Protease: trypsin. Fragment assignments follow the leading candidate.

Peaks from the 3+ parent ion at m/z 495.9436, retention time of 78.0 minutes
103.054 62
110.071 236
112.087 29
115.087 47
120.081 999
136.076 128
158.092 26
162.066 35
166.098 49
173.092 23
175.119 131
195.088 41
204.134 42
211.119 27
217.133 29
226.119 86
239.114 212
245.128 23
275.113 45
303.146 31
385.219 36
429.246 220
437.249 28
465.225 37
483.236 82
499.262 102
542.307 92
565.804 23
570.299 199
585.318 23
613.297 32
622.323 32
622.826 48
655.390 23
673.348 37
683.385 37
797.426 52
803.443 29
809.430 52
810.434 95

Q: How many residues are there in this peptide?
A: A total of 13 residues.

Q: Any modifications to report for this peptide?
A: None to report.

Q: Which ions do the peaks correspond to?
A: {"immonium R-NH3": 112.09, "immonium F": 120.08, "y_2": 204.13, "internal PQ": 226.12, "b_3": 385.22, "y_4": 429.25, "b_4": 499.26, "a_5": 542.31, "b_5": 570.30, "a_6": 655.39, "b_6": 683.39, "b_7": 797.43, "y_7": 803.44}

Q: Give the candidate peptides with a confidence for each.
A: RLDNALNFLPQGK, probability 0.99

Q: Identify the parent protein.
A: Insulinase family protein (EGV97_06450, A0A2A6X150, Helicobacter pylori), residues 220 to 232; it is shared, with other genes numbering 23.

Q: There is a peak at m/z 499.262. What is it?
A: Ion: b_4. m/z: 499.262. Corresponds to the first 4 residues (RLDN), charge 1+.

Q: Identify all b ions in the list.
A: b3, b4, b5, b6 and b7.